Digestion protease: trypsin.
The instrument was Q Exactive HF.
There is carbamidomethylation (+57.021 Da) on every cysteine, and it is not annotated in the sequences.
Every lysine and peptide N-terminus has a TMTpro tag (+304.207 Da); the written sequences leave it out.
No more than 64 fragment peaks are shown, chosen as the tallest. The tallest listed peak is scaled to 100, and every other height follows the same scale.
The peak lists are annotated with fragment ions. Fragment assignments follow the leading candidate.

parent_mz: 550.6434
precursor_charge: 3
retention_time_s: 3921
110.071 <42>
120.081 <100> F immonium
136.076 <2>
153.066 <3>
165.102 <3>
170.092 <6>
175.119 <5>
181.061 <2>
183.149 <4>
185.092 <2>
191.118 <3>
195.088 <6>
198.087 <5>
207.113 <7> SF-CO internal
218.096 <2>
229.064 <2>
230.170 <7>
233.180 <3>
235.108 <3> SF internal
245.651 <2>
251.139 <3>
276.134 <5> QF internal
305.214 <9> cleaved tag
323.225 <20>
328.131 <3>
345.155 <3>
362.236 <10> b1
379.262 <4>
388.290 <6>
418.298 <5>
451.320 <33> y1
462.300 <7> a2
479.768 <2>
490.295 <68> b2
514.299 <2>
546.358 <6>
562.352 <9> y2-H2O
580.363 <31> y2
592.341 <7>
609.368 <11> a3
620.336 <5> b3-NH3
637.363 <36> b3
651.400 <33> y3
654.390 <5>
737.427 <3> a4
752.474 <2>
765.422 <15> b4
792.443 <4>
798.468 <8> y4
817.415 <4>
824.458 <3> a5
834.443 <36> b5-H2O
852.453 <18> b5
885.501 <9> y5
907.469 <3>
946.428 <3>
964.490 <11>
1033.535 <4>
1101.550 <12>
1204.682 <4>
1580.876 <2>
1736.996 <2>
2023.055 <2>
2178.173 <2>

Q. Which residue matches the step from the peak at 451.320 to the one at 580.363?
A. The residue matching the gap of 129.043 is glutamate (E), residue mass 129.043.

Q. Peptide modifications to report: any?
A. The answer is no.

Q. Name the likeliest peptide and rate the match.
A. GQFQSFAEK
Confidence: very strong
Runners-up: none in contention

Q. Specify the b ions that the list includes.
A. b1, b2, b3, b4 and b5.

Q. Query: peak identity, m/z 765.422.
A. Peak at m/z 765.422, assigned b4: the first 4 residues (GQFQ), charge 1+.

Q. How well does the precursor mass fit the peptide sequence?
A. The error is +0.8 ppm relative to the theoretical m/z of 550.6429.

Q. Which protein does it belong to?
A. Solute carrier family 35 member G2 (Slc35g2, Q5M7A3), residues 88 to 96.